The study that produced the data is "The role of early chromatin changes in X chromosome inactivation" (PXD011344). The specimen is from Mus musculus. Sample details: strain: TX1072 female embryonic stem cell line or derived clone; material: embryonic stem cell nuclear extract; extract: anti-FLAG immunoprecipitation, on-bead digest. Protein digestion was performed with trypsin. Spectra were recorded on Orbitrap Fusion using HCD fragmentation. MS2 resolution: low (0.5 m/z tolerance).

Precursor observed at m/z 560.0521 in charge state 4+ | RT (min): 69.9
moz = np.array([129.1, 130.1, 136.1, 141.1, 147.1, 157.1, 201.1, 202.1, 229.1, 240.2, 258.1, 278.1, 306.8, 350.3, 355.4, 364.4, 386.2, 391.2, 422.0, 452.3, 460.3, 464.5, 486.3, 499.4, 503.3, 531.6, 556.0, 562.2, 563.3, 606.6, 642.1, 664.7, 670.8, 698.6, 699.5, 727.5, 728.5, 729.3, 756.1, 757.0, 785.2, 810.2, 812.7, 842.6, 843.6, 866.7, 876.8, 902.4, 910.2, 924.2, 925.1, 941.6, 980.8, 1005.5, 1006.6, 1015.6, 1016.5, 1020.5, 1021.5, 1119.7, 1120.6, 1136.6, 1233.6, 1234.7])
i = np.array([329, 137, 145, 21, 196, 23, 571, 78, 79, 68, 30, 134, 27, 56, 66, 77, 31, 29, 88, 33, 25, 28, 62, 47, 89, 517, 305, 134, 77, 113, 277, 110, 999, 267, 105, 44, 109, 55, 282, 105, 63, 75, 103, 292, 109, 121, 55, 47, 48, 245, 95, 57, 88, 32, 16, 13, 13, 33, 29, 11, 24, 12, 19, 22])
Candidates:
1. QEEQGAQVQRLKDKLAHMK (confidence 0.90)
Modifications: none | Elemental formula: C94H161N31O30S | Monoisotopic mass: 2236.1746 Da | Precursor mass error: +2.1 ppm | Explained intensity: 32% | Cleavages seen: 6 of 18 | Source protein: Calcium-binding and coiled-coil domain-containing protein 1 (Calcoco1, Q8CGU1) | Protein positions: 307-325 | Species: Mus musculus | Neutral mass: 2236.179 Da
Interpreted peaks: 129.1 y1-H2O, 556.0 parent-H2O++++, 842.6 y7, 756.1 b13++, 698.6 b12++, 147.1 y1, 278.1 y2, 843.6 y7 13C, 980.8 b17++, 422.0 y7++, 364.4 y6++, 240.2 b2-H2O, 486.3 y4, 876.8 b15++, 727.5 y6, 258.1 b2